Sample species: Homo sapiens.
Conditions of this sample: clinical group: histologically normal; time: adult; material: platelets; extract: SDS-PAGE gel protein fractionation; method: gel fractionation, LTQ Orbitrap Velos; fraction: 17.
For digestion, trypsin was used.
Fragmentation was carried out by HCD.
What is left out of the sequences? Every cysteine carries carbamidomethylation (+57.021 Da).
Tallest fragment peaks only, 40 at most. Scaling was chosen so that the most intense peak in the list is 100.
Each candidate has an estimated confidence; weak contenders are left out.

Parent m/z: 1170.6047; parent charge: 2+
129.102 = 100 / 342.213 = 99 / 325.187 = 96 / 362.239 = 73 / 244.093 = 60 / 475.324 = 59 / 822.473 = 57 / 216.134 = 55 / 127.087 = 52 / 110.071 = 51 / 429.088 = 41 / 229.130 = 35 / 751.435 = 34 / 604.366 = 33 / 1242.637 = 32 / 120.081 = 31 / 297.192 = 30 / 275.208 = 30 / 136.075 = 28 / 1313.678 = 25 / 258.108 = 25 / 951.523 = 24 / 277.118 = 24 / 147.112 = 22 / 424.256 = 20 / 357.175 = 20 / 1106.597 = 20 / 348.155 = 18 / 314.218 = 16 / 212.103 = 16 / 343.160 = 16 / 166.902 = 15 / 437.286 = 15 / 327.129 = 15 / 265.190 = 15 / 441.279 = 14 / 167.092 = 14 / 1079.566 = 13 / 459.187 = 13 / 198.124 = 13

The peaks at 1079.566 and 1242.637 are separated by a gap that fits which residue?
That is a gap of 163.071, so it matches tyrosine (Y) (residue mass 163.063).

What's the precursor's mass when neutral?
2339.195 Da, found by subtracting 1.00728 from the m/z and multiplying the difference by 2.

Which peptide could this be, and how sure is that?
[+43.0058]-KGIVDQSQQAYQEAFEISKK (confidence 0.90)

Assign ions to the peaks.
F immonium (120.081); y1-H2O (129.102); Y immonium (136.075); y1 (147.112); SK-H2O internal (198.124); b2-NH3 (212.103); SK internal (216.134); b2 (229.130); DQ internal (244.093); QE internal (258.108); y2 (275.208); FE internal (277.118); a3 (314.218); b3-NH3 (325.187); b3 (342.213); VDQ internal (343.160); EAF internal (348.155); y3 (362.239); b4-NH3 (424.256); b4 (441.279); DQSQ internal (459.187); y4 (475.324); y5 (604.366); y6 (751.435); y7 (822.473); y8 (951.523); y9 (1079.566); y10 (1242.637); y11 (1313.678)

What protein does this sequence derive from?
14-3-3 protein zeta/delta (YWHAZ, P63104), residues 139 to 158.

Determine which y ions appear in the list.
y1, y2, y3, y4, y5, y6, y7, y8, y9, y10 and y11.

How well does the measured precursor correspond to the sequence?
Calculated m/z: 1170.5951; error: +8.2 ppm.